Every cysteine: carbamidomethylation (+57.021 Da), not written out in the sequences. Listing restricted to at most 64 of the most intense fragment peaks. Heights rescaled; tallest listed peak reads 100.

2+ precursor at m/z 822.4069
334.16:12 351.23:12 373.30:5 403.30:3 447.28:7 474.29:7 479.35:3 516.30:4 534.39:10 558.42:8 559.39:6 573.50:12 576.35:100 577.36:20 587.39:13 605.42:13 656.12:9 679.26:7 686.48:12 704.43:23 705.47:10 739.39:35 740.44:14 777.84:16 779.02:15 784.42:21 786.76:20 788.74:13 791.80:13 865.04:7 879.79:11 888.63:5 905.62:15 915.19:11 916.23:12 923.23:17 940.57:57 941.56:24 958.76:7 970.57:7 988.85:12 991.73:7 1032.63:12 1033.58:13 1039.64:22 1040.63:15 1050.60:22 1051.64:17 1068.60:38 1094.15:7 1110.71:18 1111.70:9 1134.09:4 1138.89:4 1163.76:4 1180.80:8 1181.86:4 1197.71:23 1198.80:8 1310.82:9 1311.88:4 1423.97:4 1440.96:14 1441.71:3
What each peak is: y3+ +FGK 351.23 | y4+ +Q 479.35 | y5+ +P 576.35 | y6+ +Y 739.39 | y8+ +NS 940.57 | y9+ +V 1039.64 | y10+ +A 1110.71 | y11+ +S 1197.71 | y12+ +L 1310.82 | y12++ 656.12 | b3+ +DAF 334.16 | b4+ +L 447.28 | b5+ +S 534.39 | b6+ +A 605.42 | b7+ +V 704.43 | b9+ +NS 905.62 | b10+ +Y 1068.60 | y5-H2O+ 558.42 | y11-NH3+ 1180.80 | b5-H2O+ 516.30 | b6-H2O+ 587.39 | b7-H2O+ 686.48 | b9-NH3+ 888.63 | b10-H2O+ 1050.60 | b7+ isotope 705.47 | y6+ isotope 740.44 | y8+ isotope 941.56 | y9+ isotope 1040.63 | b10-H2O+ isotope 1051.64 | y10+ isotope 1111.70 | y11-NH3+ isotope 1181.86 | y11+ isotope 1198.80 | y12+ isotope 1311.88
Likeliest peptide: DAFLSAVNSYPQFGK (very strong)
Monoisotopic mass: 1642.7991 Da
Explained intensity: 65%
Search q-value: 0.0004
Protein match: chitinase (POPTR_019G094000, B9IQS9)
Position in protein: 103-117
Order not shown by the fragments: D1-F3, N8-S9, F13-K15

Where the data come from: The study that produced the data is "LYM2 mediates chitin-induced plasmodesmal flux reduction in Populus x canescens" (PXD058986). The sample was taken from Populus tremula x Populus alba. Sample details: strain: INRA 717-1B4; material: leaf; extract: chitin bead affinity pull-down, SDS-PAGE gel slice in-gel tryptic digest. Protein cleavage by trypsin. Instrument used: LTQ Orbitrap Velos. MS2 resolution: low (0.5 m/z tolerance).